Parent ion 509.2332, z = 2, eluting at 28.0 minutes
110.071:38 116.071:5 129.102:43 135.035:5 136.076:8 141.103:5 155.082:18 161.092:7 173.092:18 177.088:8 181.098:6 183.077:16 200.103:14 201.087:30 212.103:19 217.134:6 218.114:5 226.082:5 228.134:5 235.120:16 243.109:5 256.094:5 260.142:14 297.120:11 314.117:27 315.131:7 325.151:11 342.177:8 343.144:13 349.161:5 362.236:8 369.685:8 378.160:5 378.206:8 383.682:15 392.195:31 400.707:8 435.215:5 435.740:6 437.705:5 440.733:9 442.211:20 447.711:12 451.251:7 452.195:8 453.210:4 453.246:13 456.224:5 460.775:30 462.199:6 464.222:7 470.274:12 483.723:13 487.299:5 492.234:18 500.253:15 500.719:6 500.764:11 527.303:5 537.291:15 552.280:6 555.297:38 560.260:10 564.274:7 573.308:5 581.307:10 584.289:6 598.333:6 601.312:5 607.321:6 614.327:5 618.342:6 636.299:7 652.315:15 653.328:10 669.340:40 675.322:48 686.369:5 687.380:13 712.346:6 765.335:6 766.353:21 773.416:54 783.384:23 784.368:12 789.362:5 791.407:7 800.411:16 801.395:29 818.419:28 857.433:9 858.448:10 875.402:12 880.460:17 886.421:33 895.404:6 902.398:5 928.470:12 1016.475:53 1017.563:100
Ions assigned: 110.071: H immonium | 116.071: y1 | 235.120: y2-H2O | 343.144: b3 | 349.161: y3-H2O | 464.222: y4 | 500.719: precursor-NH3++ | 675.322: y6 | 765.335: b7 | 789.362: y7 | 886.421: y8 | 902.398: b8
Peptide: MPNPNPNHP (confidence 90%)
Precursor mass error: +2.0 ppm
Backbone bonds with an ion: 6 of 8
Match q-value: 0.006
Taxon: Homo sapiens
Precursor neutral mass: 1016.452 Da
Stretches of unproven order: P4-N5, P6-N7

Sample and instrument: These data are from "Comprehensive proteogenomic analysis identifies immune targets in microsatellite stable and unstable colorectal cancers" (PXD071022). The sample under study is from Homo sapiens. Sample details: material: primary tumor tissue (colon); clinical group: colorectal adenocarcinoma; extract: HLA class I peptides (W6/32 immunoprecipitation). The peptides were not produced by a protease digestion step. Which instrument? Orbitrap Ascend.